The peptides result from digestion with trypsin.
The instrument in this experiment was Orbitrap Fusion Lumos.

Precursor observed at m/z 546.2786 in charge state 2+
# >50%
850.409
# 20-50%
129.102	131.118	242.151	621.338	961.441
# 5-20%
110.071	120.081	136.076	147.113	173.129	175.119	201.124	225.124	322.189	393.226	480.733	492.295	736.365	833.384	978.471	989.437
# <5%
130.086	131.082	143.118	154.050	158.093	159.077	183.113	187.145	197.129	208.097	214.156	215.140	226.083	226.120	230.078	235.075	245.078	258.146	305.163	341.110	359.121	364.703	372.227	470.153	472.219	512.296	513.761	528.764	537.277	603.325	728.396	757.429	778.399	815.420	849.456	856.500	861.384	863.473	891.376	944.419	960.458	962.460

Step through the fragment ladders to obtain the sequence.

Neutral precursor mass: 1090.543 Da, from m/z 546.2786 at charge 2+.

y series | from C-terminus | start H2O + H+ (19.018):
y1 175.119: +156.101 = R
y2 322.189: +147.070 = F
y3 393.226: +71.037 = A
y4 492.295: +99.069 = V
y5 621.338: +129.043 = E
y6 736.365: +115.027 = D
y7 850.409: +114.044 = N
y8 978.471: +128.062 = Q
MH+ exceeds the last y ion by 113.08, corresponding to L/I

The sequence assigned to this spectrum is LQNDEVAFR, and its computed mass is 1090.541 Da. The mass differences alone cannot distinguish L from I.

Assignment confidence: confident, 99%
Interpreted peaks: 120.081 = Imm-F | 158.093 = y1-NH3 | 175.119 = y1 | 214.156 = a2 | 225.124 = b2-NH3 | 230.078 = internal-ND | 242.151 = b2 | 245.078 = internal-DE | 305.163 = y2-NH3 | 322.189 = y2 | 341.110 = internal-NDE-H2O | 359.121 = internal-NDE | 393.226 = y3 | 480.733 = y8-H2O(2+) | 492.295 = y4 | 537.277 = p-H2O(2+) | 603.325 = y5-H2O | 621.338 = y5 | 736.365 = y6 | 833.384 = y7-NH3 | 850.409 = y7 | 960.458 = y8-H2O | 961.441 = y8-NH3 | 978.471 = y8